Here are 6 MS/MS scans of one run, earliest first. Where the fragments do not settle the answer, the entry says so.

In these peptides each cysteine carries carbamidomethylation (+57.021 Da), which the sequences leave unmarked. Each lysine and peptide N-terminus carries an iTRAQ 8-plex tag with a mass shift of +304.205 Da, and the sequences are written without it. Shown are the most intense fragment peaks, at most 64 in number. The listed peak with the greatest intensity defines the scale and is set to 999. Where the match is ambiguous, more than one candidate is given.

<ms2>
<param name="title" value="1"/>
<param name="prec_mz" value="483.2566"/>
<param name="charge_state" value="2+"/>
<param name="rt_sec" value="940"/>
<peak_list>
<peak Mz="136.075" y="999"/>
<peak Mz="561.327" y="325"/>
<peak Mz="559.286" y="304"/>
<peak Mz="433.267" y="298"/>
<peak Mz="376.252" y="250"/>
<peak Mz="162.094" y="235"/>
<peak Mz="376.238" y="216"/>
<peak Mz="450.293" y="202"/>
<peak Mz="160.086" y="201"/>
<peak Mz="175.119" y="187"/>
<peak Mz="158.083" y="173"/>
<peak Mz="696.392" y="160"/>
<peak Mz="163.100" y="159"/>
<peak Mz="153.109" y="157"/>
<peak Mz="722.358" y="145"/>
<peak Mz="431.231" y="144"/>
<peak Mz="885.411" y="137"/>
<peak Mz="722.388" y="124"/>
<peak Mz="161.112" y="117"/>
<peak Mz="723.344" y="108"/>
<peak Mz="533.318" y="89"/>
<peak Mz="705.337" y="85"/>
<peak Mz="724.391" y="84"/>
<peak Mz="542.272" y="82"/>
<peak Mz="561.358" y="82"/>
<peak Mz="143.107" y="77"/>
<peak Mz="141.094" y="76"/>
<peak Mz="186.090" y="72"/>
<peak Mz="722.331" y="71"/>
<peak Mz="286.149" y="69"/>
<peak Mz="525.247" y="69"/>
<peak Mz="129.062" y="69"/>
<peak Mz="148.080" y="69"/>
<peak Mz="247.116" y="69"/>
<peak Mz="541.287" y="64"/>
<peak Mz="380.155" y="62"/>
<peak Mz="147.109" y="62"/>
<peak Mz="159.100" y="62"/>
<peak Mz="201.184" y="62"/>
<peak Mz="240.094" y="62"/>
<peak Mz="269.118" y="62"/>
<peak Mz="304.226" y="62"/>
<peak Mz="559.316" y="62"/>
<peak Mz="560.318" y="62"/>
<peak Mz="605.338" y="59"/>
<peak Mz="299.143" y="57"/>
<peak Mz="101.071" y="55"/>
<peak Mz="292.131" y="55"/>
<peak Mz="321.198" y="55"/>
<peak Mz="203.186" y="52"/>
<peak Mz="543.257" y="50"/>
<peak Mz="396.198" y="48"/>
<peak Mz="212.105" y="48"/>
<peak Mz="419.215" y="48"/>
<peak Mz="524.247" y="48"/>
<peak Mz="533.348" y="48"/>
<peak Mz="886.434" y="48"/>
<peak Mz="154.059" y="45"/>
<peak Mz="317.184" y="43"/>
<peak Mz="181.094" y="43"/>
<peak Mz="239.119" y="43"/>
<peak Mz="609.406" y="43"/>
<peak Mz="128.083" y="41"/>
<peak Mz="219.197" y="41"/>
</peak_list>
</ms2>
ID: GSGGPMR
Posterior probability: 0.30
Alternative assignments: something else 0.70
Fragment annotation: 175.12: y1+

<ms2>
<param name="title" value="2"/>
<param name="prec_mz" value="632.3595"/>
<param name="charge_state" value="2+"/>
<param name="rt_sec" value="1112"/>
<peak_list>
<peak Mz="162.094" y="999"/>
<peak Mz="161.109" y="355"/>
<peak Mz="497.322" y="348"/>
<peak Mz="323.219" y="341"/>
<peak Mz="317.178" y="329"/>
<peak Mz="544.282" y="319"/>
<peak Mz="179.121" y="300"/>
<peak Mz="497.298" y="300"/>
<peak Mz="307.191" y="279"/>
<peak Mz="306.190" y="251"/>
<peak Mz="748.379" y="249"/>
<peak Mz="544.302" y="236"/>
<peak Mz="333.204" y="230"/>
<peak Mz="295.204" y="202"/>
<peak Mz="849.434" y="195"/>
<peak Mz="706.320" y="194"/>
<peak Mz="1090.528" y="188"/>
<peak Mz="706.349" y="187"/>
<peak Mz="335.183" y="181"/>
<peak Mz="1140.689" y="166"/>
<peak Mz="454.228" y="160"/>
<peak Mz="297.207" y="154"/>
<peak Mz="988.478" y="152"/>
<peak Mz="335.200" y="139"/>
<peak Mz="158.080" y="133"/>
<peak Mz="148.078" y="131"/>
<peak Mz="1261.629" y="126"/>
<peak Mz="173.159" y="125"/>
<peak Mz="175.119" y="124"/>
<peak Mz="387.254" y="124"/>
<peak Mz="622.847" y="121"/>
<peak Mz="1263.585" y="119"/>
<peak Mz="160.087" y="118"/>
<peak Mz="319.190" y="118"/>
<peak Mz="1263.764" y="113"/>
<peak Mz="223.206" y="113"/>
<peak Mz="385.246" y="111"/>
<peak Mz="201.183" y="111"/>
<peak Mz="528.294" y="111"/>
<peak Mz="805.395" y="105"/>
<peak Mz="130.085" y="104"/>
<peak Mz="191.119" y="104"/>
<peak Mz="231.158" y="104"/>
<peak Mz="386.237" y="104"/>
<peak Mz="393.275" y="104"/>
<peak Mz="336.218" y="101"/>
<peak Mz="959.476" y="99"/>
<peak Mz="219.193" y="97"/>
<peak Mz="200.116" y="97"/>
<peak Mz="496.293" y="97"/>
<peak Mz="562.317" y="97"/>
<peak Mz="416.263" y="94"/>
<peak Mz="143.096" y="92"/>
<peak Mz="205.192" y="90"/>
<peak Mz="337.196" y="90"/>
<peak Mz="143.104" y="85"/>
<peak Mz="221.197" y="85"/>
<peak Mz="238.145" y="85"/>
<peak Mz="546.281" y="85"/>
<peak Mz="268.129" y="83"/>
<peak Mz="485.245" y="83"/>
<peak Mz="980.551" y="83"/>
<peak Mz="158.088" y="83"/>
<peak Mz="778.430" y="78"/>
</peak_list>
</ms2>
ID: unidentified

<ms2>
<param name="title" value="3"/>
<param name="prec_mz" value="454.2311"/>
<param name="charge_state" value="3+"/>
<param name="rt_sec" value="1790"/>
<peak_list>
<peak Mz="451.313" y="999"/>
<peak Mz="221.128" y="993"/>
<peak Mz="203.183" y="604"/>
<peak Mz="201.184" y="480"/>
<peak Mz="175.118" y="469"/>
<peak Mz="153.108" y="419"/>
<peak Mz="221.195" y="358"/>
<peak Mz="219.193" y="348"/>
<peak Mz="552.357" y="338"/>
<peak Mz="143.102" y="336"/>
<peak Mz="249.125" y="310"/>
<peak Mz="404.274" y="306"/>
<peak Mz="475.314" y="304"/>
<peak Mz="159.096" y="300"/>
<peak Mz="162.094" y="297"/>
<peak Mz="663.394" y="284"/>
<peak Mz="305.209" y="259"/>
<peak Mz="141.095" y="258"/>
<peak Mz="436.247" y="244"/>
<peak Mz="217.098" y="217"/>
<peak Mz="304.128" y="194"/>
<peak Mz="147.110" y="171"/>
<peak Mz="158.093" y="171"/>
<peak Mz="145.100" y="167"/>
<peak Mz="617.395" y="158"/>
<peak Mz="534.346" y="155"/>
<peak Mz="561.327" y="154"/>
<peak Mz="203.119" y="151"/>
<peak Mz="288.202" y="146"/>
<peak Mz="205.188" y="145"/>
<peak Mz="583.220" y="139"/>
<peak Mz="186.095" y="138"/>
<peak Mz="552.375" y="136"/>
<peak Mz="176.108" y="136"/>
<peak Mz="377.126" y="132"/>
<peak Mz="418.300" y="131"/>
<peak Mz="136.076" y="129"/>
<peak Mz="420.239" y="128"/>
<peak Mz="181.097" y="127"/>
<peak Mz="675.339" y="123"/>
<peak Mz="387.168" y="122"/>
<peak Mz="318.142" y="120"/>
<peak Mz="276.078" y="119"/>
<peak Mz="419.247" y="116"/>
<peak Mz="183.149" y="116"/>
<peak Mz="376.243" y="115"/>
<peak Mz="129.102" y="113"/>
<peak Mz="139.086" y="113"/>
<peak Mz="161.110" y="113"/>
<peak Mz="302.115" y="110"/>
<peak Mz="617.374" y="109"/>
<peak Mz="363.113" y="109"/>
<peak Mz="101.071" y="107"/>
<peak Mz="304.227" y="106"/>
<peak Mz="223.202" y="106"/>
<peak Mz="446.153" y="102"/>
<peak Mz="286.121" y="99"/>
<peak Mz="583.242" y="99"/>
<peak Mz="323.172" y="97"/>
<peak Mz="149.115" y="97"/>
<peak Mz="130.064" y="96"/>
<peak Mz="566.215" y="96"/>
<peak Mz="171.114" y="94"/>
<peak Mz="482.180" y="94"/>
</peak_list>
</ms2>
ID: unassigned

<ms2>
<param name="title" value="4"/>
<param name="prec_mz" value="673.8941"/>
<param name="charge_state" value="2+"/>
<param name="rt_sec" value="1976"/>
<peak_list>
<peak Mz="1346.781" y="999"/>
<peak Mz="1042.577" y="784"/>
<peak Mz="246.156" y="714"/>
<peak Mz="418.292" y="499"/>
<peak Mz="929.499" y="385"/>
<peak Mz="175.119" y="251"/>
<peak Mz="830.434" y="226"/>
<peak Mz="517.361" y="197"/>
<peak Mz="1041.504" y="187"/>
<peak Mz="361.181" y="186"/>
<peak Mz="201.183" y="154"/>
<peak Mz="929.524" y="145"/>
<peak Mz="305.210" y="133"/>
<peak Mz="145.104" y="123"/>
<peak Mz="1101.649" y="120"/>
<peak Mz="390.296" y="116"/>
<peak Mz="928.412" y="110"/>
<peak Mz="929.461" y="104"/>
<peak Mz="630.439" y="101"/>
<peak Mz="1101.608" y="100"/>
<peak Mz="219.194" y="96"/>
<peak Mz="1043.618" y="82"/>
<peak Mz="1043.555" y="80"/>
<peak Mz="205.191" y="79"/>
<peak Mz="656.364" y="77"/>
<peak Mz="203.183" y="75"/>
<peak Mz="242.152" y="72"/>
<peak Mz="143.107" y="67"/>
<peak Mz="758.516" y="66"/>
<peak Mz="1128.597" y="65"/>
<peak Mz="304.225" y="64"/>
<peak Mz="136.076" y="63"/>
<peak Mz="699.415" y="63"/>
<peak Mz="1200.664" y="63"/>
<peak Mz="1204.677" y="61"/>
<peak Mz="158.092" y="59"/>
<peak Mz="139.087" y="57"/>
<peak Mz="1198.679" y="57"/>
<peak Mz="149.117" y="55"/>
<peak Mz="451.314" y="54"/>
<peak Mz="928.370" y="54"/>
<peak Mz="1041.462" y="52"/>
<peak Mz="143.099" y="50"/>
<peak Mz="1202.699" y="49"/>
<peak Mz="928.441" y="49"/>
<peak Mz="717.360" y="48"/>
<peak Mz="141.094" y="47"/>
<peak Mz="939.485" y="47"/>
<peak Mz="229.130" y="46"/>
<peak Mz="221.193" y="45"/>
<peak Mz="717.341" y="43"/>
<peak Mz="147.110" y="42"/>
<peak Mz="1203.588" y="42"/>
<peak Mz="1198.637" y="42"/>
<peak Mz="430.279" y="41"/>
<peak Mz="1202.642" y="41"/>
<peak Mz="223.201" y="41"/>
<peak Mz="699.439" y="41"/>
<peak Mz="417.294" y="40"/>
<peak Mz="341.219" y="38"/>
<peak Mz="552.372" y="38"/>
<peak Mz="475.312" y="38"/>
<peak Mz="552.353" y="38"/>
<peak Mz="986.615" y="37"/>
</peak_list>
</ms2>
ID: unidentified

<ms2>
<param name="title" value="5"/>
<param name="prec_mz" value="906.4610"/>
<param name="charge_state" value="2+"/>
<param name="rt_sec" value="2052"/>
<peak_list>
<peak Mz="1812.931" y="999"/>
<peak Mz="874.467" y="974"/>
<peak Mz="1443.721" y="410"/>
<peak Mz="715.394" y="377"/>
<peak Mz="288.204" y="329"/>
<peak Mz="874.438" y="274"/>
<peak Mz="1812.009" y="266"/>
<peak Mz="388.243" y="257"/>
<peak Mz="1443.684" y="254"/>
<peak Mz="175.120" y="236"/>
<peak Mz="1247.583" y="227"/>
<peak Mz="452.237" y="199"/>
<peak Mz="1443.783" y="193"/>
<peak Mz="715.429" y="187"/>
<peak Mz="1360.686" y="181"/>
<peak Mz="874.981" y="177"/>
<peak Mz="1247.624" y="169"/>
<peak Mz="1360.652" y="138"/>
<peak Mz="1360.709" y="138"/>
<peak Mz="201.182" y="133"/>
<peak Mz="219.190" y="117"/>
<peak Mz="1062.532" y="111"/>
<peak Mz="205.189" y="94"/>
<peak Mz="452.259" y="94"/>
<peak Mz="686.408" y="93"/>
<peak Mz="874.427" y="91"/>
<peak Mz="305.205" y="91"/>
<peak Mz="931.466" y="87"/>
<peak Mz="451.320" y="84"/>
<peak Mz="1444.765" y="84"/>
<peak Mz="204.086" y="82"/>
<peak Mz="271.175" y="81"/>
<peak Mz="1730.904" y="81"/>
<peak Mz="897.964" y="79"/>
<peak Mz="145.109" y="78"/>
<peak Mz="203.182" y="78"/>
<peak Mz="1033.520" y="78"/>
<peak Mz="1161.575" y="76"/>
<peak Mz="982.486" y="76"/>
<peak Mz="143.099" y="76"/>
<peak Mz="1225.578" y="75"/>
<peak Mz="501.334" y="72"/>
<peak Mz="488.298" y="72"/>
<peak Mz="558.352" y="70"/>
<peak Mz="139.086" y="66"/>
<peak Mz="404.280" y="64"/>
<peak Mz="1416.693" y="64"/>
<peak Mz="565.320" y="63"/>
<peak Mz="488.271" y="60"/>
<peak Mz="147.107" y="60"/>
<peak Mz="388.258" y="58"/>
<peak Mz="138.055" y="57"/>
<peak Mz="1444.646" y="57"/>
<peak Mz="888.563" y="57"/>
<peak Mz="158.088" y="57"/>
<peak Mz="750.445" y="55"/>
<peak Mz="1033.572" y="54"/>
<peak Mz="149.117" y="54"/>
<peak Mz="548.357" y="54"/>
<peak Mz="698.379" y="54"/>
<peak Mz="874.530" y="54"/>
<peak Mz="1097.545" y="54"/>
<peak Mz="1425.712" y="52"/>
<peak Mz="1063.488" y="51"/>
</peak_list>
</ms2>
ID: none found

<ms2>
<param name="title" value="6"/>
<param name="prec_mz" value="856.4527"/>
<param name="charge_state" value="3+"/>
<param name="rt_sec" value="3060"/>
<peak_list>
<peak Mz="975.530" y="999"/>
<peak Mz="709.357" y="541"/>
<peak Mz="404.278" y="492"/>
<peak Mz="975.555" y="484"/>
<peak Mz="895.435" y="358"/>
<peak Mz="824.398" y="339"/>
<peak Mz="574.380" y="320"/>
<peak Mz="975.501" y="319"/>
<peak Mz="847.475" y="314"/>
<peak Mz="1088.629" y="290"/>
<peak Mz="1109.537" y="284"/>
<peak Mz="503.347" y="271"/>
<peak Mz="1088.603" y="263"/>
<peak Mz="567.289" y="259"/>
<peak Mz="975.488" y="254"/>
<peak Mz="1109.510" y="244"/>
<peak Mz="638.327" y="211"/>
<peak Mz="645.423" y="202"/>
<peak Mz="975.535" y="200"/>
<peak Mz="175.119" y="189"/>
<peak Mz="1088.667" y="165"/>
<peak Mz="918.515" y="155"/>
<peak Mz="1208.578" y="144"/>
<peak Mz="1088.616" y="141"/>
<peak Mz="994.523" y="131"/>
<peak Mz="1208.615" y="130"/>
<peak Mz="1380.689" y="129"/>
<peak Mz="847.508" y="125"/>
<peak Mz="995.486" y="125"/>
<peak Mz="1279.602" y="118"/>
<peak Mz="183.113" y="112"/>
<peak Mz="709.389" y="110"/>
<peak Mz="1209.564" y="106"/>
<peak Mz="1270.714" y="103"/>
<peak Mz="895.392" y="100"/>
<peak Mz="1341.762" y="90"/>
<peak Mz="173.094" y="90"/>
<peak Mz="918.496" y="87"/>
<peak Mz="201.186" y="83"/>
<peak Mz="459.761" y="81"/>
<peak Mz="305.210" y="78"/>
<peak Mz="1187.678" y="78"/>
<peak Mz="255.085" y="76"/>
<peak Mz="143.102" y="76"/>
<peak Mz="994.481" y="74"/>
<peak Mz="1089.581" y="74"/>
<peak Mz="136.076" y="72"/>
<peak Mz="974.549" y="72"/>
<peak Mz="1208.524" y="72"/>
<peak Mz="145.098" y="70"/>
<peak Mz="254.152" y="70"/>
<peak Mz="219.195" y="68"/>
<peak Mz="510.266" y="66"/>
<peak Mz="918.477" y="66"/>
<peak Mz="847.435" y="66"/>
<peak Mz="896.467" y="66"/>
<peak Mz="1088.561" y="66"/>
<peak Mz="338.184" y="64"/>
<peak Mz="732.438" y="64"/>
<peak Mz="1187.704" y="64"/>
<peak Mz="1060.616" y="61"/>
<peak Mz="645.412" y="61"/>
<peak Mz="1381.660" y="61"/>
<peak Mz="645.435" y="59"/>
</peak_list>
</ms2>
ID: none found

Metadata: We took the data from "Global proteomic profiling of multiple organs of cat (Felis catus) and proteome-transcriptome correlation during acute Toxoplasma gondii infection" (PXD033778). Derived from Felis catus. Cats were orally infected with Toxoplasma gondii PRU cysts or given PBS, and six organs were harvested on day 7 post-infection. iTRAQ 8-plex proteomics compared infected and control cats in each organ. Conditions of this sample: time: 7 days post-infection. Cleavage enzyme: trypsin. Data acquired on TripleTOF 5600.